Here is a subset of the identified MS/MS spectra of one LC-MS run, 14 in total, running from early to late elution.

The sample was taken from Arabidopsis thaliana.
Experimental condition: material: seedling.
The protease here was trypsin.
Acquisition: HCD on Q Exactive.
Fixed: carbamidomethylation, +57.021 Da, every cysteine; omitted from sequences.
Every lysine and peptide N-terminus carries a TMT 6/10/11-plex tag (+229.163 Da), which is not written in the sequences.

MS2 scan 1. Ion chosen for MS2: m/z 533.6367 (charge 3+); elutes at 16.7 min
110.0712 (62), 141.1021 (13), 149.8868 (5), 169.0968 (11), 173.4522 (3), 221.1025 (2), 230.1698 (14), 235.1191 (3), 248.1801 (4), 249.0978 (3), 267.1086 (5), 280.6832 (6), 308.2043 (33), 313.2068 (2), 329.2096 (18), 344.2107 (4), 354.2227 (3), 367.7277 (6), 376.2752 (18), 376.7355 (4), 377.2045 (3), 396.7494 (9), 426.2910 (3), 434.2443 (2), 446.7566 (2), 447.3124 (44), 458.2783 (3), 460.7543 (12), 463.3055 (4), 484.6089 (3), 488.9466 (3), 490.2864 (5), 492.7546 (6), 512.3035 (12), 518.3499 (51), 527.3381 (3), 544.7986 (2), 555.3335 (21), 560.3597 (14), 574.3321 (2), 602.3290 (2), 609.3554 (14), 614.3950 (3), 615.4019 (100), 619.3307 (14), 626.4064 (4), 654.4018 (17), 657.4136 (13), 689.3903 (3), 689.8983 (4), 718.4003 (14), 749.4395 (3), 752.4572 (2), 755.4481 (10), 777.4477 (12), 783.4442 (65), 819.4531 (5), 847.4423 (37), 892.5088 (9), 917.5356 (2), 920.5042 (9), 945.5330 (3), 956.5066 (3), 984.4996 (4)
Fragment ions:
615.4019	y4
783.4442	b5-CH4SO
110.0712	imm(H)
518.3499	y3
447.3124	y2
847.4423	b5
308.2043	y4^2
555.3335	b3-CH4SO
376.2752	y1
654.4018	b4-CH4SO
718.4003	b4
619.3307	b3
230.1698	whole tag
141.1021	int. PA-CO
512.3035	precursor-CH4SO^3
169.0968	int. PA
920.5042	b6-CH4SO
492.7546	b6^2
267.1086	int. EH
819.4531	a5
490.2864	b2
984.4996	b6
376.7355	y5^2
235.1191	int. HP
426.2910	b2-CH4SO
377.2045	b1
956.5066	a6
249.0978	int. EH-H2O
752.4572	y5
Best match: M[Oxidation]LEVEHPAAK (99%)
Mods: oxidation on M1
Calculated monoisotopic mass: 1597.8904 Da

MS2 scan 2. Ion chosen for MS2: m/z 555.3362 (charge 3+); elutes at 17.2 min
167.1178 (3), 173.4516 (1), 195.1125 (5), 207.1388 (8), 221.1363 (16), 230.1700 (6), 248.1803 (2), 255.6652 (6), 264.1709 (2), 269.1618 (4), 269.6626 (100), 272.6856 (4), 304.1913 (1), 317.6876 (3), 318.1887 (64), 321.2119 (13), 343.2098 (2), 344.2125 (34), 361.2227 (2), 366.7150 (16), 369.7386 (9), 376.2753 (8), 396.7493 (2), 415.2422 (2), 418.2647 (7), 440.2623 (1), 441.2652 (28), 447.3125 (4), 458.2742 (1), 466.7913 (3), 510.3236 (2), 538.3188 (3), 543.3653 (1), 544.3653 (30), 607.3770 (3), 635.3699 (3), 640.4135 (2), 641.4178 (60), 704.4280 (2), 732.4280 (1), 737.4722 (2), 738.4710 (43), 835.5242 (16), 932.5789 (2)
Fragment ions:
641.4178	y4
738.4710	y5
344.2125	b1
544.3653	y3
441.2652	b2
835.5242	y6
321.2119	y4^2
369.7386	y5^2
376.2753	y1
418.2647	y6^2
230.1700	whole tag
195.1125	int. PP
272.6856	y3^2
447.3125	y2
635.3699	b4
538.3188	b3
466.7913	y7^2
607.3770	a4
167.1178	int. PP-CO
361.2227	y5-NH3^2
932.5789	y7
704.4280	a5
510.3236	a3
264.1709	y3-NH3^2
732.4280	b5
458.2742	y7-NH3^2
Best match: NPPPPPPPPPAK (99%)
Mods: only the fixed ones
Calculated monoisotopic mass: 1662.9863 Da

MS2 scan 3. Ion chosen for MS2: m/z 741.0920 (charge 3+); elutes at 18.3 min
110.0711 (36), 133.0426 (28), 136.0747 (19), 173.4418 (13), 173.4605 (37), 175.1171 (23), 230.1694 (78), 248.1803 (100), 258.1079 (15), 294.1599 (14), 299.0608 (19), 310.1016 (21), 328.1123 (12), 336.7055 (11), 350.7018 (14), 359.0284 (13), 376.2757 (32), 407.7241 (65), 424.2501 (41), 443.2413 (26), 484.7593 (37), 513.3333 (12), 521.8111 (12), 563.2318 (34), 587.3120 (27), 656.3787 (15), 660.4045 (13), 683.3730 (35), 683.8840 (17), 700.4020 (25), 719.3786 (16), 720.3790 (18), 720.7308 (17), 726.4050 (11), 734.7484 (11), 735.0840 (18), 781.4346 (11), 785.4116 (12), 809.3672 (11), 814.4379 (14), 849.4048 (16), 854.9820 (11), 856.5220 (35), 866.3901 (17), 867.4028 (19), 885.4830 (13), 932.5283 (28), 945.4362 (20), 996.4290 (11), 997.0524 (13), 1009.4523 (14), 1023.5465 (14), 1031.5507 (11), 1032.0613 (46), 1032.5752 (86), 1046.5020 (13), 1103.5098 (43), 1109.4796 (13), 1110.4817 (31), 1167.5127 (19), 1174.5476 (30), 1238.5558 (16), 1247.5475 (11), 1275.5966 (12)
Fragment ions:
230.1694	whole tag
110.0711	imm(H)
683.3730	b9^2
856.5220	y5
376.2757	y1
932.5283	y13^2
136.0747	imm(Y)
735.0840	precursor-H2O^3
660.4045	y3
513.3333	y2
781.4346	b11^2
854.9820	b12^2
Best match: QSGYGGQTKPVFHK (90%)
Mods: only the fixed ones
Calculated monoisotopic mass: 2220.2624 Da

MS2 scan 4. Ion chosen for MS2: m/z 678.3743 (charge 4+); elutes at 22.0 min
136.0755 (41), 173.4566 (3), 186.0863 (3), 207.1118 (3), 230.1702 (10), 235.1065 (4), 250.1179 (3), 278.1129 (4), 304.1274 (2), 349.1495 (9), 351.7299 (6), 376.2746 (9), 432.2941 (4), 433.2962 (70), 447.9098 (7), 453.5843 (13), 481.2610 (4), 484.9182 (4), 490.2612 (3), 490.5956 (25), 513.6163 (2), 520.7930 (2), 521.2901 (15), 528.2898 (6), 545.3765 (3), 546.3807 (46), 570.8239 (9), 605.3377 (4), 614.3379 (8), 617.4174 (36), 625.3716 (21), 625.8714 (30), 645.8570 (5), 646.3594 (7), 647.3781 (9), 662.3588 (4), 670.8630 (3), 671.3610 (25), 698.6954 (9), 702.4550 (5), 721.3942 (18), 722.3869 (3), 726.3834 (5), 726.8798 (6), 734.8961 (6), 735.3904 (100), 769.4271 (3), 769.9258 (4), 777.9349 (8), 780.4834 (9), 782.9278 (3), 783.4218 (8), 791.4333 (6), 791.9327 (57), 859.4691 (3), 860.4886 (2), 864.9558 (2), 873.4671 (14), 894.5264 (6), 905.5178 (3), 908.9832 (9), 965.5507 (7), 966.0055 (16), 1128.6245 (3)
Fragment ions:
735.3904	b9^2
433.2962	y2
791.9327	b10^2
546.3807	y3
136.0755	imm(Y)
617.4174	y4
671.3610	b8^2
490.5956	b9^3
966.0055	b13^2
521.2901	b5^2
873.4671	b11^2
230.1702	whole tag
780.4834	y5
376.2746	y1
349.1495	int. YAN
570.8239	b6^2
908.9832	b12^2
698.6954	b14^3
614.3379	b7^2
783.4218	b10-NH3^2
447.9098	b8^3
894.5264	y6
726.8798	b9-NH3^2
351.7299	b2^2
528.2898	b10^3
702.4550	b2
726.3834	b9-H2O^2
662.3588	b8-H2O^2
235.1065	int. YA
278.1129	int. NY
605.3377	b7-H2O^2
207.1118	int. YA-CO
250.1179	int. NY-CO
186.0863	int. AN
782.9278	b10-H2O^2
1128.6245	y8
864.9558	b11-NH3^2
Best match: KDHSDVSNQLYANYAIGK (99%)
Mods: only the fixed ones
Calculated monoisotopic mass: 2709.4695 Da

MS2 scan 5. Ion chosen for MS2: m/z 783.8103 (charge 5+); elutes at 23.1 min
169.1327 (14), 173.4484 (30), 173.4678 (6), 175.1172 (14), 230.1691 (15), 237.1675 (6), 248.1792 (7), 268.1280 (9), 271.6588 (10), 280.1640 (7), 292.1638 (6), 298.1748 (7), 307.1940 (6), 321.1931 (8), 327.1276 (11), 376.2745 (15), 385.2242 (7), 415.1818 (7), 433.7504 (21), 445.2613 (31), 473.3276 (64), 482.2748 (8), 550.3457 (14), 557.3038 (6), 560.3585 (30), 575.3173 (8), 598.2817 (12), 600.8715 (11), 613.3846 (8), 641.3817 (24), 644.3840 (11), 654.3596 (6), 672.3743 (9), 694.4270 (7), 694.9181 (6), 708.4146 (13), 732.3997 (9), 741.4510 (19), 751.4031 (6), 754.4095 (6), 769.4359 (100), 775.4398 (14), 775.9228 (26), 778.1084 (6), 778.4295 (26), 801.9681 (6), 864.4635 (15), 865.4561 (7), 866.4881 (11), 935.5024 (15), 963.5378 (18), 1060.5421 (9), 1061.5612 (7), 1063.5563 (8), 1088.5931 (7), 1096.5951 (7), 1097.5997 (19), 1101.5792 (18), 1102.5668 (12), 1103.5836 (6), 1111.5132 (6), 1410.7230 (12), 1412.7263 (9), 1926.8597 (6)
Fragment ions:
769.4359	b5
473.3276	y2
445.2613	b2
560.3585	y3
641.3817	b4
963.5378	b7
1101.5792	y8
230.1691	whole tag
376.2745	y1
775.4398	y5
598.2817	int. PVTAND
866.4881	b6
327.1276	int. NDP
575.3173	int. PPPPSV
613.3846	a4
298.1748	int. PVT
415.1818	int. PSTE
280.1640	int. PVT-H2O
237.1675	y2^2
292.1638	int. PPP
Best match: TNPVQPPPPPPPPSVPSTEAPVTANDPNDSQSPK (90%)
Mods: only the fixed ones
Calculated monoisotopic mass: 3914.0104 Da
Protein: Sec-independent protein translocase protein TATB, chloroplastic (TATB, Q9XH75)

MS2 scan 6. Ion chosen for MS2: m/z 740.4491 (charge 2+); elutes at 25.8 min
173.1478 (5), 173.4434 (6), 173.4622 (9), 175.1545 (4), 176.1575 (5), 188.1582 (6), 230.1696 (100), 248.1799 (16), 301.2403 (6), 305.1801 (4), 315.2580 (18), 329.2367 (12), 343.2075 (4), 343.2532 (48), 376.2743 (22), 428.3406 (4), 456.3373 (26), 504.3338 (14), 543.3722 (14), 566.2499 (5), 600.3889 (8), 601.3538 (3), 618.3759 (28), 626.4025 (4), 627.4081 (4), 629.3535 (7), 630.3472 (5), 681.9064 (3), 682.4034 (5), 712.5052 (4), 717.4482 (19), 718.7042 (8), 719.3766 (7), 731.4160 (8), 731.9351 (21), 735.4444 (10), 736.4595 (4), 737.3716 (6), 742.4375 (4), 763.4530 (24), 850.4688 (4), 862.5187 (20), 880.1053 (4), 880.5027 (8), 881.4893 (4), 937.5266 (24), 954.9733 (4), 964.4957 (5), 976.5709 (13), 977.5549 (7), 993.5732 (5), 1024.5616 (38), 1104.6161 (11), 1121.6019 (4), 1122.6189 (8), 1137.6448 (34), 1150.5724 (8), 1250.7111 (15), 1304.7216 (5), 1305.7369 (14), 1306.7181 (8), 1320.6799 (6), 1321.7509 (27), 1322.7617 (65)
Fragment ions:
230.1696	whole tag
343.2532	b1
1024.5616	y7
1137.6448	y8
618.3759	y3
456.3373	b2
763.4530	b5
937.5266	y6
376.2743	y1
731.9351	precursor-NH3^2
862.5187	b6
717.4482	y4
315.2580	a1
543.3722	b3
504.3338	y2
976.5709	b7
1104.6161	b8
600.3889	b4
880.5027	y5
428.3406	a2
601.3538	y3-NH3
Best match: LLSGYVNQK (99%)
Mods: only the fixed ones
Calculated monoisotopic mass: 1478.8863 Da

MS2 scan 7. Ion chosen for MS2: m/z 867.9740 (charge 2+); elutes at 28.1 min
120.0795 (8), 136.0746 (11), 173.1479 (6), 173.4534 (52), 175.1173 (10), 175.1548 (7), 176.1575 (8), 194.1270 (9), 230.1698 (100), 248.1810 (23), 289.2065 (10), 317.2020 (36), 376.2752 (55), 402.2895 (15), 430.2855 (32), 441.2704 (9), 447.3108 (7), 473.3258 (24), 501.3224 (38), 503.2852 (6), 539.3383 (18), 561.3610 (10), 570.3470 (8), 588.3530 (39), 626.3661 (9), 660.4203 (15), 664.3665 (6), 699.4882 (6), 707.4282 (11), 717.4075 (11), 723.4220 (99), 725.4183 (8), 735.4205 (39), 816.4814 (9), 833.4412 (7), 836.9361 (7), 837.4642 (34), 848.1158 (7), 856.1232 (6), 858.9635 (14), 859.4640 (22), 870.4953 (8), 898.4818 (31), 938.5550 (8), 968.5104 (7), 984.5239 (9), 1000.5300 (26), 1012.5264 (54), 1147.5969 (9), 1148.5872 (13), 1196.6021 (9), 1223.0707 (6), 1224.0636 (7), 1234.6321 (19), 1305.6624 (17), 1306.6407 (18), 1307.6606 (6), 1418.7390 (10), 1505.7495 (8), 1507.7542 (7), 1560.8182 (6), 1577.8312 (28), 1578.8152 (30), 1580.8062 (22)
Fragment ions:
230.1698	whole tag
723.4220	y4
376.2752	y1
1012.5264	b7
735.4205	b5
588.3530	b4
501.3224	b3
317.2020	b1
837.4642	y5
430.2855	b2
898.4818	b6
1000.5300	y6
473.3258	a3
859.4640	precursor-NH3^2
1234.6321	y8
539.3383	y2
1305.6624	y9
402.2895	a2
858.9635	precursor-H2O^2
717.4075	b5-H2O
136.0746	imm(Y)
707.4282	a5
1418.7390	y10
289.2065	a1
1147.5969	y7
626.3661	y3
1196.6021	b9
570.3470	b4-H2O
870.4953	a6
120.0795	imm(F)
Best match: SIASFYNPSYK (99%)
Mods: only the fixed ones
Calculated monoisotopic mass: 1733.9394 Da

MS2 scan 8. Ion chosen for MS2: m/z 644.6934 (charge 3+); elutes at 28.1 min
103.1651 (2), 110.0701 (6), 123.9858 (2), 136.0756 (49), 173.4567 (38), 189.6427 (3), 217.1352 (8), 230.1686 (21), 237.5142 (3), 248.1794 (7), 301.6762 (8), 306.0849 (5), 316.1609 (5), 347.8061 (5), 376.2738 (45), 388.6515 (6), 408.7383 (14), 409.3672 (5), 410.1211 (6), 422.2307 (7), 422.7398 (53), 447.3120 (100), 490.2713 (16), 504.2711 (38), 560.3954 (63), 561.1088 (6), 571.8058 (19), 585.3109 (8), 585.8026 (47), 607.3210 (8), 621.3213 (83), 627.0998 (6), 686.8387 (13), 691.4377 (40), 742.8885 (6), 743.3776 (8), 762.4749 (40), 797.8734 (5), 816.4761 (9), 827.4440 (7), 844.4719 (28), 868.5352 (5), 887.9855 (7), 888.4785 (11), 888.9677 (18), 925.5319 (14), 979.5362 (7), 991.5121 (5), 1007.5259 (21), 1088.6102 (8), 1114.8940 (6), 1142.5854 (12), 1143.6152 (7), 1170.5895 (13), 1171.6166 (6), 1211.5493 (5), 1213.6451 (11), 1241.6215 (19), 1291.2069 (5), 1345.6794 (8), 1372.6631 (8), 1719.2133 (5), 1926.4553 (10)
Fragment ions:
447.3120	y2
621.3213	b8^2
560.3954	y3
422.7398	b5^2
136.0756	imm(Y)
585.8026	b7^2
376.2738	y1
762.4749	y5
691.4377	y4
504.2711	b6^2
844.4719	b5
1007.5259	b6
230.1686	whole tag
1241.6215	b8
925.5319	y6
686.8387	b9^2
1170.5895	b7
1213.6451	a8
816.4761	a5
743.3776	b10^2
1372.6631	b9
1088.6102	y7
301.6762	b3^2
585.3109	b3-NH3
979.5362	a6
827.4440	b5-NH3
Best match: RSEIEYYAMLAK (99%)
Mods: only the fixed ones
Calculated monoisotopic mass: 1931.0592 Da

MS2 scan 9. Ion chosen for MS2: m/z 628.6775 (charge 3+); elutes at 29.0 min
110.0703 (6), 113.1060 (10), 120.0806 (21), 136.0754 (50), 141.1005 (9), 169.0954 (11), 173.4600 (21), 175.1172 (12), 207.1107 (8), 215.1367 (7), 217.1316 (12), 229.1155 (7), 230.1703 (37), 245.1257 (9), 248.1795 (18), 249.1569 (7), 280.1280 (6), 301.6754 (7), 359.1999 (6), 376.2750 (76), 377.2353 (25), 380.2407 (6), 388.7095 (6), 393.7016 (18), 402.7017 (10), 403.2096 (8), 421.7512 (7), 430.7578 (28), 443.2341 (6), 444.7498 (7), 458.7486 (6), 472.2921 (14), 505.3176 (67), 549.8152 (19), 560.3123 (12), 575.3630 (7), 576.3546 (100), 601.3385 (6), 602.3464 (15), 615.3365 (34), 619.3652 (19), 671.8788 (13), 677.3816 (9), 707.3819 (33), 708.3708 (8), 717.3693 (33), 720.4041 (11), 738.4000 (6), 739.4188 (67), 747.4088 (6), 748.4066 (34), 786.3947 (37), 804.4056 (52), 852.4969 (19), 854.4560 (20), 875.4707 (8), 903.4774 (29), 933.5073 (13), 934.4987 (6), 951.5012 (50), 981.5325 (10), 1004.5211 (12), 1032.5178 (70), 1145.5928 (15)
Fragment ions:
576.3546	y3
376.2750	y1
1032.5178	b7
505.3176	y2
739.4188	y4
804.4056	b5
136.0754	imm(Y)
230.1703	whole tag
786.3947	b5-H2O
717.3693	b4
903.4774	b6
377.2353	b1
120.0806	imm(F)
852.4969	y5
602.3464	b3
1145.5928	b8
1004.5211	a7
981.5325	y6
229.1155	int. VE
Best match: FPQDSVELYAEK (99%)
Mods: only the fixed ones
Calculated monoisotopic mass: 1883.0082 Da

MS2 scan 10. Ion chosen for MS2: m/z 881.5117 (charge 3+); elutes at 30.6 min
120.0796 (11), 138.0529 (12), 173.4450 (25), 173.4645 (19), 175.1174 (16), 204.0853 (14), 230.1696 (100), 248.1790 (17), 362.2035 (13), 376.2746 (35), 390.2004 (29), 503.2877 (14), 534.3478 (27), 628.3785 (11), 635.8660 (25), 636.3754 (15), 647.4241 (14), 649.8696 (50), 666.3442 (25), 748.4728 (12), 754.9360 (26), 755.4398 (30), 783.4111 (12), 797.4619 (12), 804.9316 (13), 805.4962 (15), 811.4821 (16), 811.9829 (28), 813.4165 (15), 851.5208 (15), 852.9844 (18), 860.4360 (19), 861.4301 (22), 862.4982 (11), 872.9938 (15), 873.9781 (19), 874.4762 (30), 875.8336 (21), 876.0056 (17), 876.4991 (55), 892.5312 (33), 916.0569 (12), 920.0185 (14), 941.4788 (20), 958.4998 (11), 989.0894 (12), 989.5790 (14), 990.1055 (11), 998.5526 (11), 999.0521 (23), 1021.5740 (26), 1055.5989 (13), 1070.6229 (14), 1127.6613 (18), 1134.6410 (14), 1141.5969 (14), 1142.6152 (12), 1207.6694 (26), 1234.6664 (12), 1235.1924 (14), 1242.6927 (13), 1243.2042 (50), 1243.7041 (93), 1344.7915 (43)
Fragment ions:
230.1696	whole tag
649.8696	b6^2
1344.7915	y11
376.2746	y1
892.5312	y7
755.4398	b8^2 isotope
390.2004	b1
811.9829	b9^2 isotope
534.3478	y3
754.9360	b8^2
1021.5740	y8
666.3442	b3
999.0521	b13^2 isotope
875.8336	precursor-NH3^3
941.4788	b5
876.0056	b10^2
811.4821	b9^2
813.4165	b4
805.4962	y6
851.5208	y12^2
1070.6229	y15^2
503.2877	b2
647.4241	y4
1134.6410	y9
362.2035	a1
748.4728	y5
989.0894	y14^2
998.5526	b13^2
120.0796	imm(F)
Best match: CLYFQKPLLESGTLGTK (99%)
Mods: only the fixed ones
Calculated monoisotopic mass: 2641.5122 Da

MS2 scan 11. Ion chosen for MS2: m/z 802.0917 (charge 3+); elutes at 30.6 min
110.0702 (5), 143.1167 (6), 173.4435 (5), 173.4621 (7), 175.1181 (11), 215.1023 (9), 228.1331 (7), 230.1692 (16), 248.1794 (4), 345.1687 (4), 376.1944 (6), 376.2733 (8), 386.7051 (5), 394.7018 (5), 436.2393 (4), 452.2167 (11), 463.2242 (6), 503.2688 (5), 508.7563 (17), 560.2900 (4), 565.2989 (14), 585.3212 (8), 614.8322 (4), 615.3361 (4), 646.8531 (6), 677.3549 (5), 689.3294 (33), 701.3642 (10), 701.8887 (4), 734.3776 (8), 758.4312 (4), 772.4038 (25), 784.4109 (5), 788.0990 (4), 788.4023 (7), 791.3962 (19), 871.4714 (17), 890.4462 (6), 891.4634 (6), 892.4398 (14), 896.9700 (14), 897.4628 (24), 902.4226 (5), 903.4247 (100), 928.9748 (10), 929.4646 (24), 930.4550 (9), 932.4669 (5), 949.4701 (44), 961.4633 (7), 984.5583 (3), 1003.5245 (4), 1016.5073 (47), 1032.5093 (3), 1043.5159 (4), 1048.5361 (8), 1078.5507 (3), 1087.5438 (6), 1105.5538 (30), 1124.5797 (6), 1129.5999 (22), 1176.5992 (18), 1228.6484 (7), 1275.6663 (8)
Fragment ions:
903.4247	b7
1016.5073	b8
949.4701	y11
689.3294	b5
1105.5538	y13
1129.5999	b9
791.3962	y9
1176.5992	y14
230.1692	whole tag
892.4398	y10
175.1181	y1
215.1023	int. VD
734.3776	y8
1275.6663	y15
1048.5361	y12
228.1331	int. VAG
1228.6484	b10
788.4023	b6
463.2242	y5
1087.5438	y13-H2O
376.1944	y4
503.2688	b3
677.3549	y7
560.2900	b4
Best match: DSAGEVDILVAGVGTGGTLSGSGR (99%)
Mods: only the fixed ones
Calculated monoisotopic mass: 2403.2444 Da

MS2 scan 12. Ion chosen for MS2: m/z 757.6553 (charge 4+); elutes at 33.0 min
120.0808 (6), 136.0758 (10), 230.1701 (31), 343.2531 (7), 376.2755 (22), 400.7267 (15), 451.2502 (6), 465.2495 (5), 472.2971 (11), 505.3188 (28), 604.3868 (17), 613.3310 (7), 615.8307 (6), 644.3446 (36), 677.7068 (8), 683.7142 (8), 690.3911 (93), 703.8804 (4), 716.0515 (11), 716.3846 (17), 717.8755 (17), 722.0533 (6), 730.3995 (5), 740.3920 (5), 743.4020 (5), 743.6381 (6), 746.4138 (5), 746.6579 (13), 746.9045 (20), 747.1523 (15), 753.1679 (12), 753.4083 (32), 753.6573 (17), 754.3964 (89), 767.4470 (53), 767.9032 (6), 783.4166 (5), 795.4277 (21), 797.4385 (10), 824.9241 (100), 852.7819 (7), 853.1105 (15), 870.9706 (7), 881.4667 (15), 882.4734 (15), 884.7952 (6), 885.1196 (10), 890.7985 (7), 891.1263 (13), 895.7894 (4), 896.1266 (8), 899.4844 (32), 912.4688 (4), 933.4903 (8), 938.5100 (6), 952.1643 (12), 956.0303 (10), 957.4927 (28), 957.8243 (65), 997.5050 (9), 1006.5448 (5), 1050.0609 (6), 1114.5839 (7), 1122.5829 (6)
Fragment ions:
824.9241	b13^2
690.3911	y9^2
754.3964	b18^3
767.4470	y4
644.3446	b4
899.4844	y13^2
753.4083	precursor-NH3^4
230.1701	whole tag
505.3188	y2
376.2755	y1
795.4277	y18^3
753.6573	precursor-NH3^4 isotope
604.3868	y3
717.8755	b11^2
716.3846	b17^3 isotope
882.4734	y5
881.4667	b14^2
853.1105	y20^3 isotope
400.7267	b5^2
716.0515	b17^3
472.2971	b2
797.4385	y11^2
956.0303	y14^2
136.0758	imm(Y)
997.5050	y6
896.1266	y21^3 isotope
677.7068	b16^3
852.7819	y20^3
343.2531	b1
870.9706	y12^2
1114.5839	y17^2
615.8307	b9^2
1122.5829	b18-NH3^2
120.0808	imm(F)
1050.0609	y16^2
465.2495	b6^2
1006.5448	y15^2
783.4166	b5-NH3
743.4020	y17^3
895.7894	y21^3
912.4688	b6-NH3
Best match: LEGDRESTLGFVDLLRDDYVEK (99%)
Mods: only the fixed ones
Calculated monoisotopic mass: 3026.5966 Da
Protein: Ribulose bisphosphate carboxylase large chain (rbcL, O03042)

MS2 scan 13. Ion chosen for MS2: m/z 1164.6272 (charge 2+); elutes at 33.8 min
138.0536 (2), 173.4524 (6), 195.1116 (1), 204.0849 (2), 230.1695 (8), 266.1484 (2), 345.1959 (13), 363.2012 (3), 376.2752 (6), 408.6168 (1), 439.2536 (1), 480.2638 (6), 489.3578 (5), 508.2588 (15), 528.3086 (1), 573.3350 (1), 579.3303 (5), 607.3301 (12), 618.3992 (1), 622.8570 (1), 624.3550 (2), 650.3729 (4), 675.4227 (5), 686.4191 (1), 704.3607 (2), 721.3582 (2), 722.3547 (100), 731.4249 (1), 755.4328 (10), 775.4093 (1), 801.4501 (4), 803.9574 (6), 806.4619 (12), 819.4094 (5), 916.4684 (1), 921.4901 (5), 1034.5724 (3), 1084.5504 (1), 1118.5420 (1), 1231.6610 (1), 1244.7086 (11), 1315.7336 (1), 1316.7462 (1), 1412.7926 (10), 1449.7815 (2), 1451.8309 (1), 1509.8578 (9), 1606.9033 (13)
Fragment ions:
722.3547	b4
508.2588	b2
1606.9033	y13
345.1959	b1
806.4619	y5
607.3301	b3
1244.7086	y9
755.4328	y12^2
1412.7926	y11
1509.8578	y12
230.1695	whole tag
376.2752	y1
803.9574	y13^2
480.2638	a2
921.4901	y6
579.3303	a3
675.4227	y4
819.4094	b5
489.3578	y2
1034.5724	y7
363.2012	int. PPPA
266.1484	int. PPA
1316.7462	y10 isotope
439.2536	int. PLLD
1315.7336	y10
622.8570	y9^2
916.4684	b6
1084.5504	b8
195.1116	int. PP
618.3992	y3
573.3350	int. PPPAPL
Best match: DYVDPPPAPLLDMGELK (99%)
Mods: only the fixed ones
Calculated monoisotopic mass: 2327.2489 Da
Protein: Aquaporin PIP2-7 (PIP2-7, P93004)

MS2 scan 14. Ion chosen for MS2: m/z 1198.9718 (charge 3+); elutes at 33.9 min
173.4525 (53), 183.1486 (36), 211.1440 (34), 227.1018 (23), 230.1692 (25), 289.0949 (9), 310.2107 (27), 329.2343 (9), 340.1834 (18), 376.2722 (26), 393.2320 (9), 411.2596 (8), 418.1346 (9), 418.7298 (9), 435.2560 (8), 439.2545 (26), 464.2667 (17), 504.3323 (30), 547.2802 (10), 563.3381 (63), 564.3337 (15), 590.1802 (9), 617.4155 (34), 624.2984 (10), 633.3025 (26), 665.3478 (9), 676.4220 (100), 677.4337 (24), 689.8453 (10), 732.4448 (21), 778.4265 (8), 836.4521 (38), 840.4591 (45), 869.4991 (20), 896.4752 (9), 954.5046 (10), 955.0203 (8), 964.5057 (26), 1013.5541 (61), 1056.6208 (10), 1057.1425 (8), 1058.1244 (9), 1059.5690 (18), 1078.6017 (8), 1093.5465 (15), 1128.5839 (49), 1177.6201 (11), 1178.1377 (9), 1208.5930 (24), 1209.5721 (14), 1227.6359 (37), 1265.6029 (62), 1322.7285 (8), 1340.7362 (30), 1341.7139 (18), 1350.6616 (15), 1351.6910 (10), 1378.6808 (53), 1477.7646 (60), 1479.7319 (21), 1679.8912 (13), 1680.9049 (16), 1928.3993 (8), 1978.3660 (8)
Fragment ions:
676.4220	b4
563.3381	b3
1013.5541	y7
1128.5839	y8
840.4591	y13^2
836.4521	b5
1227.6359	y9
183.1486	int. PI-CO
211.1440	int. PI
617.4155	y3
1340.7362	y10
504.3323	y2
310.2107	int. LVP
964.5057	b6
439.2545	int. PIVE
376.2722	y1
230.1692	whole tag
227.1018	int. EP
732.4448	y4
869.4991	y5
1059.5690	y17^2
340.1834	int. PEI
464.2667	b2
1680.9049	y13 isotope
1093.5465	b7
1679.8912	y13
954.5046	y15^2
665.3478	int. PIVEPE
289.0949	int. CQ
896.4752	y14-NH3^2
418.1346	int. CQE
393.2320	b1
435.2560	y5^2
1322.7285	y10-H2O
Best match: YAVICQENGLVPIVEPEILVDGSHDIQK isolated at M+1 (90%)
Mods: only the fixed ones
Calculated monoisotopic mass: 3592.9217 Da